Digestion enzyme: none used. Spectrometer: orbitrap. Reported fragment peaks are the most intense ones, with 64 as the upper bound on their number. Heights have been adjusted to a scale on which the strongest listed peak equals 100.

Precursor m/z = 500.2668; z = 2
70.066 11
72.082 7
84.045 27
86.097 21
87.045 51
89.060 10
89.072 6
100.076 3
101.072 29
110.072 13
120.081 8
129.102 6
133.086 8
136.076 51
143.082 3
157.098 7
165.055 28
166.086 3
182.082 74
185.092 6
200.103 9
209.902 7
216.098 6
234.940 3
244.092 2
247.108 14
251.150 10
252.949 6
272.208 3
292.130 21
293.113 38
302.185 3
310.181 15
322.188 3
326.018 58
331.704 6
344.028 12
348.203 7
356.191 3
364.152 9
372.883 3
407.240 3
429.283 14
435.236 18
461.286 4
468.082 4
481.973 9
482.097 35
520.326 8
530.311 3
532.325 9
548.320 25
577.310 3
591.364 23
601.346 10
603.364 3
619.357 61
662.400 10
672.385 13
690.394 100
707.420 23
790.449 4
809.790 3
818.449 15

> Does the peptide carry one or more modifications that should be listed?
No, nothing to report.

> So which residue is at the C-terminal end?
Y, that is, tyrosine.

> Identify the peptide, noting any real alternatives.
SPLHLAAQY (99%)

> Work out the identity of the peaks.
70.066 -> imm P, 84.045 -> imm Q-NH3, 86.097 -> imm L/I, 101.072 -> imm Q, 110.072 -> imm H, 136.076 -> imm Y, 143.082 -> AA internal, 157.098 -> a2, 182.082 -> y1, 185.092 -> b2, 200.103 -> AQ internal, 251.150 -> LH internal, 292.130 -> y2-H2O, 293.113 -> y2-NH3, 310.181 -> b6^2+, 322.188 -> HLA internal, 348.203 -> PLH internal, 364.152 -> y3-NH3, 407.240 -> a4, 435.236 -> b4, 461.286 -> PLHL internal, 520.326 -> a5, 530.311 -> b5-H2O, 532.325 -> PLHLA internal, 548.320 -> b5, 591.364 -> a6, 601.346 -> b6-H2O, 603.364 -> PLHLAA internal, 619.357 -> b6, 662.400 -> a7, 672.385 -> b7-H2O, 690.394 -> b7, 818.449 -> b8

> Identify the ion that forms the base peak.
The peak at m/z 690.394 comes from b7, that is, the first 7 residues (SPLHLAA), charge 1+.

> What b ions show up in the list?
b2, b4, b5, b6, b7 and b8.

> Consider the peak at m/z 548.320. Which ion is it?
The identity of the m/z 548.320 peak is b5: the first 5 residues (SPLHL), charge 1+.

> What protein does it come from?
GA-binding protein subunit beta-1 (GABPB1, Q06547), residues 40 to 48 (not unique: other genes encoding it, 1).